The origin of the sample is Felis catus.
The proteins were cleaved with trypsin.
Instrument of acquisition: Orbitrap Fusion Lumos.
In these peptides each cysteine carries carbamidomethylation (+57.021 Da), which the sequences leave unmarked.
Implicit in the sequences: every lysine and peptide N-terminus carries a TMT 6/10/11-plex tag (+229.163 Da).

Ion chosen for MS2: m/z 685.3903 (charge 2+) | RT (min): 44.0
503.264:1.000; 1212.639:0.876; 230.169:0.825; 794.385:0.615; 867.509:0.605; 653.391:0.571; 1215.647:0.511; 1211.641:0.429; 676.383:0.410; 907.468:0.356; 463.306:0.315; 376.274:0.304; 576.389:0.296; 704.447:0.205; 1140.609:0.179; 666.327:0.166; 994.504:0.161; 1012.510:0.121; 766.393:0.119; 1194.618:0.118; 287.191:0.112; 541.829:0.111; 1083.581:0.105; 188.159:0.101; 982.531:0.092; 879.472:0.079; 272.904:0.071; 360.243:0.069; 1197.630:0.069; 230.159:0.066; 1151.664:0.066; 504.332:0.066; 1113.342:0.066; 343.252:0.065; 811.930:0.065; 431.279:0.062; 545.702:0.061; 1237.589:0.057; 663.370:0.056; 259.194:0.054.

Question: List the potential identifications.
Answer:
#1 GTDYQLSK (0.99)

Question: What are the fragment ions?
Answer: {"230.169": "tag ion", "259.194": "a1", "287.191": "b1", "360.243": "a2", "376.274": "y1", "463.306": "y2", "503.264": "b3", "576.389": "y3", "666.327": "b4", "676.383": "parent-H2O++", "704.447": "y4", "766.393": "a5", "794.385": "b5", "867.509": "y5", "879.472": "a6", "907.468": "b6", "982.531": "y6", "994.504": "b7", "1083.581": "y7"}

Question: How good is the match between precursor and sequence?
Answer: The computed m/z is 685.3900; the error is therefore +0.4 ppm.